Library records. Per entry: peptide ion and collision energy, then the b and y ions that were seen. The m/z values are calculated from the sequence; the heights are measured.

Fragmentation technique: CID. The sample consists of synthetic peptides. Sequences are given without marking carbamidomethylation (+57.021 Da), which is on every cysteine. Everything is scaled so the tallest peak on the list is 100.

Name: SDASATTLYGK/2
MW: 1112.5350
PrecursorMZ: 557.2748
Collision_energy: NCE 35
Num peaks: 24
203.066 29 b2
204.134 21 y2
274.103 25 b3
291.168 1 y5++
341.692 1 y6++
361.135 17 b4
367.198 42 y3
377.211 1 y7++
420.727 1 y8++
432.173 25 b5
456.245 16 y9++
480.282 17 y4
513.759 2 y10++
533.220 12 b6
581.329 35 y5
634.268 5 b7
682.377 100 y6
747.352 16 b8
753.414 75 y7
840.446 70 y8
910.415 22 b9
911.483 75 y9
967.437 3 b10
1026.510 1 y10

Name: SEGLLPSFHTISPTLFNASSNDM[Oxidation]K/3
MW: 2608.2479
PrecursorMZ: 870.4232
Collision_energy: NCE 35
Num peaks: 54
262.113 1 y4++
274.103 1 b3
294.148 3 y2
305.629 1 y5++
349.145 1 y6++
387.187 5 b4
409.175 2 y3
441.685 2 y8++
484.745 1 b9++
500.271 10 b5
515.219 1 y9++
523.218 5 y4
535.269 1 b10++
571.761 2 y10++
591.811 1 b11++
597.324 2 b6
610.250 7 y5
622.285 1 y11++
635.327 3 b12++
670.811 10 y12++
684.356 2 b7
697.282 17 y6
714.327 10 y13++
768.319 12 y7
790.920 18 b15++
821.393 2 y15++
831.425 3 b8
882.362 11 y8
921.475 11 b17++
956.994 28 b18++
963.457 2 y17++
968.484 2 b9
1000.510 5 b19++
1006.973 2 y18++
1029.431 13 y9
1044.026 3 b20++
1055.499 100 y19++
1069.531 2 b10
1101.047 3 b21++
1112.041 28 y20++
1142.515 3 y10
1158.561 4 b22++
1168.583 4 y21++
1182.615 7 b11
1197.094 19 y22++
1232.078 3 b23++
1243.562 1 y11
1261.615 1 y23++
1269.647 8 b12
1340.615 3 y12
1366.700 1 b13
1427.647 1 y13
1467.748 1 b14
1580.832 1 b15

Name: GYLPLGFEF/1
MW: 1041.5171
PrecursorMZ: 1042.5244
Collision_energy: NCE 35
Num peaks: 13
295.129 1 y2
334.176 1 b3
431.229 2 b4
442.197 1 y3
499.219 1 y4
544.313 11 b5
601.334 5 b6
612.303 1 y5
709.356 100 y6
748.403 19 b7
822.440 20 y7
877.445 56 b8
985.503 1 y8